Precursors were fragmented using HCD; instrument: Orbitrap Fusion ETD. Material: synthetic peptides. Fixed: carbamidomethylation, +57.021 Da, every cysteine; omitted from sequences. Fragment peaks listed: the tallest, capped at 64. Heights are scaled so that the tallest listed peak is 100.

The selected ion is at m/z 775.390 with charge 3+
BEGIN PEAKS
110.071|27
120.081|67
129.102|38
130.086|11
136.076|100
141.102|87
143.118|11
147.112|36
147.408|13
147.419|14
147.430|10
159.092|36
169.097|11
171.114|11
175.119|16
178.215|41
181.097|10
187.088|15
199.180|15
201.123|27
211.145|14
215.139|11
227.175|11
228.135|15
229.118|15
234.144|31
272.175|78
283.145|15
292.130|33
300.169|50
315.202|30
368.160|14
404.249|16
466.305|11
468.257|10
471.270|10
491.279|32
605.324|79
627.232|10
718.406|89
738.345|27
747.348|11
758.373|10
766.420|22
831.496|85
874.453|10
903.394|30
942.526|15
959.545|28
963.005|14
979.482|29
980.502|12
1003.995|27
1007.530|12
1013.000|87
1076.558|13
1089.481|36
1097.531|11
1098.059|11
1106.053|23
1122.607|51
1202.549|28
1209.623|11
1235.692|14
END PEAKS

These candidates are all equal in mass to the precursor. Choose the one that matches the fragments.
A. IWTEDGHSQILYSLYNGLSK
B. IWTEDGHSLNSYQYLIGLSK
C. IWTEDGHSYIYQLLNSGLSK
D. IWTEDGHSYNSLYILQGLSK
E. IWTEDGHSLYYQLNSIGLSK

(C)
Tally of matched b and y ions: 6 for A, 6 for B, 16 for C, 8 for D and 12 for E.

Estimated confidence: 0.99
What each peak is:
110.071,immonium H
129.102,y1-H2O
130.086,y1-NH3
136.076,immonium Y
143.118,int. GL-CO
147.112,y1
159.092,immonium W
171.114,int. GL
199.180,int. LL-CO
201.123,int. LS
227.175,int. LL
228.135,int. LN
234.144,y2
272.175,a2
292.130,int. YQ
300.169,b2
404.249,y4
471.270,y9-H2O 2+
491.279,y5
605.324,y6
718.406,y7
738.345,b12-H2O 2+
747.348,b12 2+
831.496,y8
942.526,y9-NH3
959.545,y9
1003.995,y18-H2O 2+
1013.000,y18 2+
1089.481,b9
1097.531,y19-NH3 2+
1106.053,y19 2+
1122.607,y10
1202.549,b10
1235.692,y11